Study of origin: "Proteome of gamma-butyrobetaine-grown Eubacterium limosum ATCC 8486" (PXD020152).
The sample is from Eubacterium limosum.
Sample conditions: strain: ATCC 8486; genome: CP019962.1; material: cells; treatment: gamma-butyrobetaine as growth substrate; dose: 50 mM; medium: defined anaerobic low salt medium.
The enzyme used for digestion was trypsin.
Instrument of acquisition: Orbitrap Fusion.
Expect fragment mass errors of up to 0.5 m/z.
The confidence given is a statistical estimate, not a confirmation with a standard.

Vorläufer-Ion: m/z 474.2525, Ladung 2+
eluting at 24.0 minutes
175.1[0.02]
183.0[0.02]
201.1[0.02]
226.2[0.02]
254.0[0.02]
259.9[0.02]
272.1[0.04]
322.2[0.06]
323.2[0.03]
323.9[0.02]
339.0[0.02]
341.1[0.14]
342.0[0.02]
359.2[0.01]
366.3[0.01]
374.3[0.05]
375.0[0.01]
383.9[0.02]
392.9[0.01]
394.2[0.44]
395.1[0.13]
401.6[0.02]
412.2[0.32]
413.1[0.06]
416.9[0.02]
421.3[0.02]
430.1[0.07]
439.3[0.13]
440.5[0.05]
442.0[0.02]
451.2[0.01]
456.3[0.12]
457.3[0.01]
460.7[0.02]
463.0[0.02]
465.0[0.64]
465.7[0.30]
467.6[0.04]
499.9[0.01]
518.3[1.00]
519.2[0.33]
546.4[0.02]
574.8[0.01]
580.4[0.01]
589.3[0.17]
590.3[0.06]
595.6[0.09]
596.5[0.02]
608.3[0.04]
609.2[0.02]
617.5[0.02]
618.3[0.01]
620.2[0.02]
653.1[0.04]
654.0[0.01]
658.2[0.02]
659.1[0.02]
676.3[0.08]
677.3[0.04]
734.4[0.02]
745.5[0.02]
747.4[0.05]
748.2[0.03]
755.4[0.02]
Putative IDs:
- EAASAPVFR - high
Mods: none | Formula: C42H66N12O13 | Precursor error: +3.4 ppm | Bonds covered: 6 of 8 | Protein match: G5 domain-containing protein (B2M23_10575, A0AAC9W3D7) | Protein positions: 346-354 | Taxon: Eubacterium limosum | Measured neutral mass: 946.490 Da | Order taken from the database: E1-A2, F8-R9
Fragment annotation: 322.2 = y2+; 421.3 = y3+; 518.3 = y4+; 589.3 = y5+; 676.3 = y6+; 747.4 = y7+; 374.3 = y7++; 272.1 = b3+; 430.1 = b5+; 658.2 = y6-H2O+; 183.0 = b2-H2O+; 341.1 = b4-H2O+; 412.2 = b5-H2O+; 608.3 = b7-H2O+; 755.4 = b8-H2O+; 465.0 = precursor-H2O++; 413.1 = b5-H2O+ 13C; 519.2 = y4+ 13C; 590.3 = y5+ 13C; 609.2 = b7-H2O+ 13C; 677.3 = y6+ 13C